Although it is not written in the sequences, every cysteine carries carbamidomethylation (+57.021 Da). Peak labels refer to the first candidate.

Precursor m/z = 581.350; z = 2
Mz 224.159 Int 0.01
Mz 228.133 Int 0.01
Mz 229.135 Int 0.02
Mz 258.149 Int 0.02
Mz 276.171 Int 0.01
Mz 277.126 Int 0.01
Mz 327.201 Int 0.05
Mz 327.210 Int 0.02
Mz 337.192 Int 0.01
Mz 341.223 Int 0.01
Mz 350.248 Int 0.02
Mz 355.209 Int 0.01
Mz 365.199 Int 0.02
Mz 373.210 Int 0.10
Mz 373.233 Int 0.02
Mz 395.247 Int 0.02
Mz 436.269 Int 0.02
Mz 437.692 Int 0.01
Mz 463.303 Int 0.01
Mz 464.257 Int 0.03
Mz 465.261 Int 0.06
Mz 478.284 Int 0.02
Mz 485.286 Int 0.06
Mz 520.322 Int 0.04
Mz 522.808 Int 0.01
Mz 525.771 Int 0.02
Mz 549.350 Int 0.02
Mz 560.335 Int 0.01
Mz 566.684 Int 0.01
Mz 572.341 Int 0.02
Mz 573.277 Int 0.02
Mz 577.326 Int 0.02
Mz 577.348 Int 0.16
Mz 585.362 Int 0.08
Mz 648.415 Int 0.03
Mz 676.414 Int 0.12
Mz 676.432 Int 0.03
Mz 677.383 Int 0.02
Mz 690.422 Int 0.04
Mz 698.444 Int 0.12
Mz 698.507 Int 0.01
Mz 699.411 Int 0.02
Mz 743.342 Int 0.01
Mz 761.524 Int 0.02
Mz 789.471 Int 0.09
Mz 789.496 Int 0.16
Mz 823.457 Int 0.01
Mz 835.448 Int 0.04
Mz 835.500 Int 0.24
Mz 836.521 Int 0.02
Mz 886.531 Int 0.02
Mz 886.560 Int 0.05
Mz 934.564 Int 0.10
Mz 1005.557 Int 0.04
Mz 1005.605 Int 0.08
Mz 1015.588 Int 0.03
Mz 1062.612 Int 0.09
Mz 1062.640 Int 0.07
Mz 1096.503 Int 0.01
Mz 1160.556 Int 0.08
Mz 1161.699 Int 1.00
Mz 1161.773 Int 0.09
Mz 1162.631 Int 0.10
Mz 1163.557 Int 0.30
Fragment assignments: {"p": 1161.699, "y_7": 835.500, "b_8": 789.496, "b_6": 577.348, "y_6": 698.444, "b_7": 676.414, "y_3": 373.210, "y_8": 934.564, "y_5": 585.362, "y_9": 1005.605, "y_10": 1062.640, "b_4": 327.201, "b_9": 886.560, "b_5": 464.257, "b_10": 1015.588, "a_7": 648.415, "a_6": 549.350, "y_2-18": 258.149, "b_8^2+": 395.247, "p-18^2+": 572.341, "b_3": 228.133, "internal HLVL": 463.303, "y_10-18^2+": 522.808}
Leading candidate: VGAVHLVLPEK
Conf.: very strong, 99%
Mods: none | Chemical formula: C54H92N14O14 | Monoisotopic mass: 1160.6917 Da | Explained intensity: 63% | Cleavages seen: 10 of 10 | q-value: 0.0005 | Precursor neutral mass: 1160.685 Da | Order not shown by the fragments: none

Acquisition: Protein cleavage by trypsin. Spectra were recorded on autoflex using CID fragmentation.